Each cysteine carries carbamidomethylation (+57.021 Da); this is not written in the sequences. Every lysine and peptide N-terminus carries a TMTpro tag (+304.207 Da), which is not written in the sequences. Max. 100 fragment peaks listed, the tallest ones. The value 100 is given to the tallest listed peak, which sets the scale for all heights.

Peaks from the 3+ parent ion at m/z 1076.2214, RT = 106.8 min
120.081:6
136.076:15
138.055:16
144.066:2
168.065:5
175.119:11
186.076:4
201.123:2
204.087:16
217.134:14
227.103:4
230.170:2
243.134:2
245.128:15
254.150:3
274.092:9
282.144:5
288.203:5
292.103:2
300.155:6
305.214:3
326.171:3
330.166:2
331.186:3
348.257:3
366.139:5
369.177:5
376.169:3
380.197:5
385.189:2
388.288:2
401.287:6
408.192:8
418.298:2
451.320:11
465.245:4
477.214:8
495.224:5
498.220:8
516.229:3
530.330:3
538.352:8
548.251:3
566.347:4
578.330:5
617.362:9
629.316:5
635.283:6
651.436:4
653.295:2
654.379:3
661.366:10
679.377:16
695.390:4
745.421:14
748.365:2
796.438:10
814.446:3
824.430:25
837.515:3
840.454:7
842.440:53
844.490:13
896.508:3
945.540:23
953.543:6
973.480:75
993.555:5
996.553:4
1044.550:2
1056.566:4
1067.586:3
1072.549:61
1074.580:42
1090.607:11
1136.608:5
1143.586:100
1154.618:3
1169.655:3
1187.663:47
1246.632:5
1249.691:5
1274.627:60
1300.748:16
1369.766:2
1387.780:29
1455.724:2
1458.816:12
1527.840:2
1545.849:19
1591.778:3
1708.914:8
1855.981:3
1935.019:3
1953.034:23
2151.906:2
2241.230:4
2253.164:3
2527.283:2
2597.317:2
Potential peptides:
1. CLTYMVAMPFYSASLIETVQSEIIR, probability 0.99
Modified residues: only the fixed ones
Formula: C139[13C]7H233N31[15N]2O42S3
Theoretical neutral mass: 3225.6449 Da
Matched intensity: 75%
Cleavages seen: 24 of 24
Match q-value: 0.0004
From protein: Mitochondrial outer membrane protein SLC25A46 (Slc25a46, Q5EB62)
Organism: Rattus norvegicus
Ions assigned:
  120.081 imm F
  136.076 imm Y
  175.119 y1
  201.123 int SL
  217.134 int PF-CO
  243.134 int IE
  245.128 int PF
  288.203 y2
  305.214 intact tag
  330.166 int ETV
  376.169 int MPF
  401.287 y3
  408.192 int PFY
  465.245 b1
  495.224 int TYMV
  530.330 y4
  578.330 b2
  617.362 y5
  653.295 int PFYSAS
  661.366 b3-H2O
  679.377 b3
  745.421 y6
  814.446 a4
  824.430 b4-H2O
  842.440 b4
  844.490 y7
  945.540 y8
  973.480 b5
  1044.550 a6
  1056.566 y9-H2O
  1072.549 b6
  1074.580 y9
  1143.586 b7
  1169.655 y10-H2O
  1187.663 y10
  1246.632 a8
  1274.627 b8
  1300.748 y11
  1369.766 y12-H2O
  1387.780 y12
  1458.816 y13
  1527.840 y14-H2O
  1545.849 y14
  1708.914 y15
  1855.981 y16
  1935.019 y17-H2O
  1953.034 y17

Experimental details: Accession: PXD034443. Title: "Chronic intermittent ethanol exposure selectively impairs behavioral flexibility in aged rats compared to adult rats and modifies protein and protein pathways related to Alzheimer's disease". Organism: Rattus norvegicus. Experimental condition: material: hippocampus; time: young adult (8 weeks old at start); tmt mix: ethanol gavage and water gavage rats; fraction: 20. The digestion used trypsin. Instrument for these spectra: Q Exactive HF.